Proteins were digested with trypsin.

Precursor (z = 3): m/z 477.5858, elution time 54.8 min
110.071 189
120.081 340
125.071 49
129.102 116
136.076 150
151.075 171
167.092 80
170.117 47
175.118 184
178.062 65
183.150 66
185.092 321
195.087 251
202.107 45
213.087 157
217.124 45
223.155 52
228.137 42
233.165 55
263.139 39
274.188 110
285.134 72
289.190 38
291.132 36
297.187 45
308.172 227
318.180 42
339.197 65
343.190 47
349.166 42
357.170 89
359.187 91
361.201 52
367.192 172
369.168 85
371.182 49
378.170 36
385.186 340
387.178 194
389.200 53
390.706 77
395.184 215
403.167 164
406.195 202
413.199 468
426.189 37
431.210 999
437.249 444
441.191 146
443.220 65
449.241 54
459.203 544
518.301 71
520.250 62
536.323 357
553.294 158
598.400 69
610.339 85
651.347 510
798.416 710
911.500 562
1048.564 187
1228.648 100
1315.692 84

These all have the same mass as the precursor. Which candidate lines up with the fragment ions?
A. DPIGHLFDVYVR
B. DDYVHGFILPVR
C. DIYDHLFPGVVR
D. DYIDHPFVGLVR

DPIGHLFDVYVR, choice A.

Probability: 99%
Fragment assignments: 110.071 Imm-H, 120.081 Imm-F, 136.076 Imm-Y, 167.092 GH-CO internal, 175.118 y1, 185.092 a2, 195.087 GH internal, 213.087 b2, 263.139 VY internal, 274.188 y2, 308.172 b6-H2O++, 390.706 b7++, 437.249 y3, 520.250 b5, 536.323 y4, 553.294 y9++, 651.347 y5, 798.416 y6, 911.500 y7, 1048.564 y8